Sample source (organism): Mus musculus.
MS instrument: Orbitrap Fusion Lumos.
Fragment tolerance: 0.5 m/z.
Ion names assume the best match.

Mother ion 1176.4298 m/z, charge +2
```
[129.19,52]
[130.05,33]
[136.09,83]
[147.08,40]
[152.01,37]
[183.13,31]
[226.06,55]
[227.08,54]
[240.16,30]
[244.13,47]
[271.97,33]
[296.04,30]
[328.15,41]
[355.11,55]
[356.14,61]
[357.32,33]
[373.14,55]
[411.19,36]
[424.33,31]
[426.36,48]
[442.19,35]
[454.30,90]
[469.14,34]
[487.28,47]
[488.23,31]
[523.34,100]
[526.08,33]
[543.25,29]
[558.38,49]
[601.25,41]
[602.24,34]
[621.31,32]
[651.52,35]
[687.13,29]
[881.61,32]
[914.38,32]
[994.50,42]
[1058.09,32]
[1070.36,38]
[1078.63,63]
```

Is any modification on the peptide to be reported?
Yes, the peptide is modified: phosphorylation on S7 and phosphorylation on S16.

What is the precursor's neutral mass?
Result 2350.845 Da; calc: (m/z − 1.00728) × 2.

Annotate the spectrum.
147.08: y1 +K
621.31: y5
244.13: b2 +QD
373.14: b3 +E
129.19: y1-H2O
426.36: y4-H3PO4
523.34: y5-H3PO4
651.52: y6-H3PO4
881.61: y8-H3PO4
994.50: y9-H3PO4
226.06: b2-H2O
355.11: b3-H2O
356.14: b3-NH3
601.25: b5-H2O

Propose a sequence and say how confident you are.
#1 QDEMDES[Phospho]DDDLDDKPS[Phospho]PIK (confidence 99%)

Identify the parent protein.
Arf-GAP with SH3 domain, ANK repeat and PH domain-containing protein 1 (Asap1, Q9QWY8), residues 726 to 744.